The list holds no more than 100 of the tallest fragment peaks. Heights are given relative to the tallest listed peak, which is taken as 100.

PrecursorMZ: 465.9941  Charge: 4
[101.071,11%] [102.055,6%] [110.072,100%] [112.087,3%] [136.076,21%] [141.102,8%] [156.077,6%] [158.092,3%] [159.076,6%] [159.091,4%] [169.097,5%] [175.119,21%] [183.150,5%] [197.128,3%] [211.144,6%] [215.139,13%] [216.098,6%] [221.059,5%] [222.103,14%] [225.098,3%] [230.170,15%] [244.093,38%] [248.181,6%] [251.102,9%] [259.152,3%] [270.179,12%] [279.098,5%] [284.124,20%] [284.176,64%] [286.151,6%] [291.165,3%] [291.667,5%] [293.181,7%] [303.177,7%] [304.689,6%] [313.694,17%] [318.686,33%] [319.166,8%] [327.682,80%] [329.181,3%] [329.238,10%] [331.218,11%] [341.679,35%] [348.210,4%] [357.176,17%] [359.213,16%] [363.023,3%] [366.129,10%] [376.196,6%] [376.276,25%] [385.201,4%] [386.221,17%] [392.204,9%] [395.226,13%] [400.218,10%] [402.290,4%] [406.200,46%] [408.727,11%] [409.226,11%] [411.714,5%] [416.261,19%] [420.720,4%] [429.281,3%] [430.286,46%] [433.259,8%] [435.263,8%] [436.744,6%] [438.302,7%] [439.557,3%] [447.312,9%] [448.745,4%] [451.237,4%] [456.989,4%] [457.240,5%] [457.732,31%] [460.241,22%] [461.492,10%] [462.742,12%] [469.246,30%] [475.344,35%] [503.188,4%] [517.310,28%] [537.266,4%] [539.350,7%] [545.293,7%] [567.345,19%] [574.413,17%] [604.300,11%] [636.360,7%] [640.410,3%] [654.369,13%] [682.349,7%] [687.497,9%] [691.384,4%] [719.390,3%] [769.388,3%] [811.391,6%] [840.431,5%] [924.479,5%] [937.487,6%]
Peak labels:
101.071 → imm. Q
102.055 → imm. E
110.072 → imm. H
112.087 → imm. R-NH3
141.102 → PA-CO internal
158.092 → y1-NH3
159.091 → imm. W
169.097 → PA internal
175.119 → y1
183.150 → LP-CO internal
197.128 → TL-H2O internal
211.144 → LP internal
215.139 → TL internal
230.170 → whole tag
284.124 → PAN[+0.9840] internal
286.151 → y2-NH3
303.177 → y2
318.686 → y5-H2O++
331.218 → a1
341.679 → b3++
359.213 → b1
376.196 → y6-H2O++
385.201 → y6++
406.200 → b4++
411.714 → y7-H2O++
416.261 → y3
420.720 → y7++
439.557 → y11+++
460.241 → y8-H2O++
461.492 → precursor-H2O++++
462.742 → b5++
469.246 → y8++
517.310 → y4
545.293 → b2
604.300 → b8++
636.360 → y5-H2O
654.369 → y5
682.349 → b3
769.388 → y6
811.391 → b4
840.431 → y7
924.479 → b5
937.487 → y8
Best match: [+229.1629]-EWHELPAN[+0.9840]HTLQR - 99%
Modified residues: a TMT 6/10/11-plex tag on the N-terminus and deamidation on N8
Theoretical neutral mass: 1859.9481 Da
Precursor mass error: -0.5 ppm
Share of listed intensity explained: 45%
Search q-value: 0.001
From protein: Formate dehydrogenase (DQK91_15335, A0A6P1ZEJ8)
Order taken from the database: none

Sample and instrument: The sample was sourced from Oceanidesulfovibrio marinus. The sample: run type: fraction series; strain: CS1; material: cells. enzyme=trypsin. Instrument: Q Exactive Plus (fragmentation by HCD).